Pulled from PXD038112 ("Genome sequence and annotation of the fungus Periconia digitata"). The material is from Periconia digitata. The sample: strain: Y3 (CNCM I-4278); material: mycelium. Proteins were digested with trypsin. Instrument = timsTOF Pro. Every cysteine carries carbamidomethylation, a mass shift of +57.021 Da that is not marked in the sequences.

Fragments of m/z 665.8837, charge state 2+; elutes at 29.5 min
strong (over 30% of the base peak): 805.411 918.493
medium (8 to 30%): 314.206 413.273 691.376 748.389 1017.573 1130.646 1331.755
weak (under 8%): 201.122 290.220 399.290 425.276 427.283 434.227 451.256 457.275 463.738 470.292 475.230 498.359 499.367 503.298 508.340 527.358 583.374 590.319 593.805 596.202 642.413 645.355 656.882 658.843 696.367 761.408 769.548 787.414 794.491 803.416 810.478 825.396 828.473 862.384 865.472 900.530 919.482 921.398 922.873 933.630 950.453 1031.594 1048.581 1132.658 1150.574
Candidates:
#1 SLLVLGGTSVTQR, probability 99%
Chemical formula: C57H103N17O19
Theoretical neutral mass: 1329.7616 Da
Mass error: -6.6 ppm
Matched intensity: 80%
Bonds covered: 8 of 12
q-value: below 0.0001
Protein match: Dynein (PDIGIT_LOCUS3167, A0A9W4U652)
Protein positions: 45-57
Organism: Periconia digitata
Measured neutral mass: 1329.753 Da
Order not shown by the fragments: S1-L2, V10-R13
Assignments:
- 201.122: b2+
- 314.206: b3+
- 413.273: b4+
- 503.298: y4+
- 508.340: b5-H2O+
- 583.374: b6+
- 590.319: y5+
- 656.882: precursor-H2O++
- 691.376: y6+
- 748.389: y7+
- 805.411: y8+
- 810.478: b9-H2O+
- 828.473: b9+
- 918.493: y9+
- 1017.573: y10+
- 1130.646: y11+